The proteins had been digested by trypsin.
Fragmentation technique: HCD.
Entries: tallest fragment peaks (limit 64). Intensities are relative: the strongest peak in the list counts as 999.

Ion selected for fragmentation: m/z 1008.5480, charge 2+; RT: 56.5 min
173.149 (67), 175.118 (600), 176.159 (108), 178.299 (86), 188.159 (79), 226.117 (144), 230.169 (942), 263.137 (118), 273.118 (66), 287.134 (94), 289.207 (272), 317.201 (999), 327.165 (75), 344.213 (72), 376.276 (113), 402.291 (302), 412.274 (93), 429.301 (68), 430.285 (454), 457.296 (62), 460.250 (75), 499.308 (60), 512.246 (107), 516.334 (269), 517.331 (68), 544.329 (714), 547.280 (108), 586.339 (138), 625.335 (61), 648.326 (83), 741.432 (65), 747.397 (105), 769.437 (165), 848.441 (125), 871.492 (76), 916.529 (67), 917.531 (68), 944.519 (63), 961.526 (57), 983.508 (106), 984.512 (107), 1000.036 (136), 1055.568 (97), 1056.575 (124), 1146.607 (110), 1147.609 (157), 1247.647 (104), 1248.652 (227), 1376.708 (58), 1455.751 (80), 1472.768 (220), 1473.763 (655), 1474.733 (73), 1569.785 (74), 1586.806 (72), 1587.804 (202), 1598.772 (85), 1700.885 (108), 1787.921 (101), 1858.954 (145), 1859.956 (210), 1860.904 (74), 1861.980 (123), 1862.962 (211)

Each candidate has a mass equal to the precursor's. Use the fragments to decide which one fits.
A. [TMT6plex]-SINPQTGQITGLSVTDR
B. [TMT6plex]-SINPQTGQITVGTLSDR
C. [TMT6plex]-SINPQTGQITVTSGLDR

C fits best. Count of matched b and y ions: 13 for A, 14 for B and 16 for C.

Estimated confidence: confident
Peak labels: 317.201 [b_1] | 230.169 [intact tag] | 544.329 [b_3] | 175.118 [y_1] | 430.285 [b_2] | 402.291 [a_2] | 289.207 [a_1] | 516.334 [a_3] | 1472.768 [y_14] | 769.437 [b_5] | 226.117 [internal PQ] | 1000.036 [p-17^2] | 848.441 [y_8] | 1056.575 [b_8 13C] | 1146.607 [y_11] | 547.280 [y_5] | 512.246 [internal PQTGQ] | 747.397 [y_7] | 1247.647 [y_12] | 1055.568 [b_8] | 287.134 [internal QTG] | 412.274 [b_2-18] | 648.326 [y_6] | 1455.751 [y_14-17] | 327.165 [internal PQT] | 460.250 [y_4] | 1569.785 [y_15-17] | 1586.806 [y_15] | 273.118 [y_2-17] | 961.526 [y_9]